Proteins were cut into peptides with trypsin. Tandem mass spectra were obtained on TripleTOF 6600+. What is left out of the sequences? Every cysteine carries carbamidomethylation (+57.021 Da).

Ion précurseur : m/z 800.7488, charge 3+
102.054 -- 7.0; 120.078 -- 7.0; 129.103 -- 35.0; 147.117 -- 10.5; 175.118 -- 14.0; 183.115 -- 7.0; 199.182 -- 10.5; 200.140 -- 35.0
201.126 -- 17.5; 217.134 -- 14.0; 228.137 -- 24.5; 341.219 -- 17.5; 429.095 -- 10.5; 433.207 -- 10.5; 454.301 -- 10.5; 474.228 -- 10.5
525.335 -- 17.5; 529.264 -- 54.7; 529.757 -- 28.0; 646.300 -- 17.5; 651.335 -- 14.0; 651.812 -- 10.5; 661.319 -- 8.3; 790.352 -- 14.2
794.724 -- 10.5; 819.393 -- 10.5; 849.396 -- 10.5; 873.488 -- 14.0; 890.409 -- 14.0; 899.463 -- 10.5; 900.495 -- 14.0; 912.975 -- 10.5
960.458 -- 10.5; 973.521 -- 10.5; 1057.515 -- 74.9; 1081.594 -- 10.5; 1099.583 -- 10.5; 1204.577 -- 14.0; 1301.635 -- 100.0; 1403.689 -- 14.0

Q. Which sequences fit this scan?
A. NIIIATGSEVTPFPGIEIDEER
Confidence: firm, 99%

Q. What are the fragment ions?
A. 175.118 y_1+; 433.207 y_3+; 661.319 y_5+; 790.352 y_6+; 960.458 y_8+; 1057.515 y_9+; 529.264 y_9++; 1204.577 y_10+; 1301.635 y_11+; 651.335 y_11++; 228.137 b_2+; 341.219 b_3+; 454.301 b_4+; 525.335 b_5+; 1099.583 b_11+; 1081.594 b_11-H2O+; 200.140 a_2+; 102.054 immonium E; 120.078 immonium F

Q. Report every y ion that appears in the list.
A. y1, y3, y5, y6, y8, y9, y10 and y11.

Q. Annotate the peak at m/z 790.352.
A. The peak at m/z 790.352 is assigned to y_6+, which represents the last 6 residues (EIDEER), charge 1+.

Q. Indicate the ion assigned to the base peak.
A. m/z 1301.635 is assigned as y_11+, that is, the last 11 residues (PFPGIEIDEER), charge 1+.